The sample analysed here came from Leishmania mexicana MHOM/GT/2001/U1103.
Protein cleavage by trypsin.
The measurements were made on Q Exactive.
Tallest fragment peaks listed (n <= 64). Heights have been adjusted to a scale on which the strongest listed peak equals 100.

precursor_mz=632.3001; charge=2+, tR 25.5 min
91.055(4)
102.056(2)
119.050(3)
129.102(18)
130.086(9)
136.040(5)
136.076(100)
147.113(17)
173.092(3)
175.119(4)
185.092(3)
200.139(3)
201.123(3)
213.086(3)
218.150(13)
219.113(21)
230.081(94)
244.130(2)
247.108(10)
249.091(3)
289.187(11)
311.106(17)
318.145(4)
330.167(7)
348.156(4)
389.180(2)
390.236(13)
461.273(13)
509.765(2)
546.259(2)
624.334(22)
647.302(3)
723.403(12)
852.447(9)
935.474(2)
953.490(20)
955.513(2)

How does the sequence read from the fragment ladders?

The neutral mass calculated from the precursor m/z 632.3001 and charge 2+ is 1262.586 Da.

y series read C-terminus first; origin at water plus a proton (19.018):
y1 147.113: +128.095 = K
y2 218.150: +71.037 = A
y3 289.187: +71.037 = A
y4 390.236: +101.049 = T
y5 461.273: +71.037 = A
y6 624.334: +163.061 = Y
y7 723.403: +99.069 = V
y8 852.447: +129.044 = E
y9 953.490: +101.043 = T
From: last y ion; to: whole peptide (MH+); difference: 310.10 = a gap (could be M(+15.99) + Y, in either order)

From these steps alone: [310.10]TEVYATAAK.

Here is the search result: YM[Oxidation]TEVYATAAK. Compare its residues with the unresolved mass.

The gap of 310.10 is YM[Oxidation], calculated 310.099.
The peptide's calculated mass is 1262.585 Da.

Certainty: firm
Annotation: 102.056 (Imm-E) | 129.102 (y1-H2O) | 130.086 (y1-NH3) | 136.076 (Imm-Y) | 147.113 (y1) | 173.092 (AT internal) | 200.139 (y2-H2O) | 201.123 (y2-NH3) | 218.150 (y2) | 244.130 (ATA internal) | 247.108 (b2-CH4SO) | 249.091 (M[Oxidation]T internal) | 289.187 (y3) | 311.106 (b2) | 330.167 (TEV internal) | 348.156 (b3-CH4SO) | 390.236 (y4) | 461.273 (y5) | 624.334 (y6) | 723.403 (y7) | 852.447 (y8) | 935.474 (y9-H2O) | 953.490 (y9)